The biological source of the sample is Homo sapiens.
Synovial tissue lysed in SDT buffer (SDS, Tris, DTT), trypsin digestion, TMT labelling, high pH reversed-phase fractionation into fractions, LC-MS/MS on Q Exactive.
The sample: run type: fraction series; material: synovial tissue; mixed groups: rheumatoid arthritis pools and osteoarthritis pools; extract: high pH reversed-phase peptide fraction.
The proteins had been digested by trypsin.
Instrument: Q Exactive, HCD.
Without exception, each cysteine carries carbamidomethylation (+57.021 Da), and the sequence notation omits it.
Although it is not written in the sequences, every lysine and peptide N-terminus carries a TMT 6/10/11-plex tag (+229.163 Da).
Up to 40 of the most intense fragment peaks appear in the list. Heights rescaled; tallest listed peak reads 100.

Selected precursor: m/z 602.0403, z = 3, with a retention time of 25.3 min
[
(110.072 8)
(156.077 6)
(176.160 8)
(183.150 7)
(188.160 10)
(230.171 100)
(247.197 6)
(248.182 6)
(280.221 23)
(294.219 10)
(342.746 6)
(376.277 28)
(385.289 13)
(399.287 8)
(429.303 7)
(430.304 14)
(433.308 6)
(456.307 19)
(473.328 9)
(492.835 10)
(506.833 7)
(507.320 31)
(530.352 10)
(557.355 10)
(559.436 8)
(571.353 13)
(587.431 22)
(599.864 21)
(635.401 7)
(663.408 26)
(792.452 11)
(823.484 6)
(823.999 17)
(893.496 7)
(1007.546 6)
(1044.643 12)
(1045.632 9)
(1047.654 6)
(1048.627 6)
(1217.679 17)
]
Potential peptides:
1) KPLNTEGVMK	99%
Modifications: only the fixed ones | Calculated monoisotopic mass: 1803.0897 Da | Precursor error: +5.2 ppm | Bond coverage: 9 of 9 | Species: Homo sapiens | Observed mass: 1803.099 Da
Peak identities: 230.171 tag ion | 294.219 b1²⁺ | 342.746 b2²⁺ | 376.277 y1 | 399.287 b3²⁺ | 456.307 b4²⁺ | 506.833 b5²⁺ | 507.320 y2 | 559.436 a1 | 571.353 b6²⁺ | 587.431 b1 | 599.864 b7²⁺ | 663.408 y4 | 792.452 y5 | 893.496 y6 | 1007.546 y7 | 1217.679 y9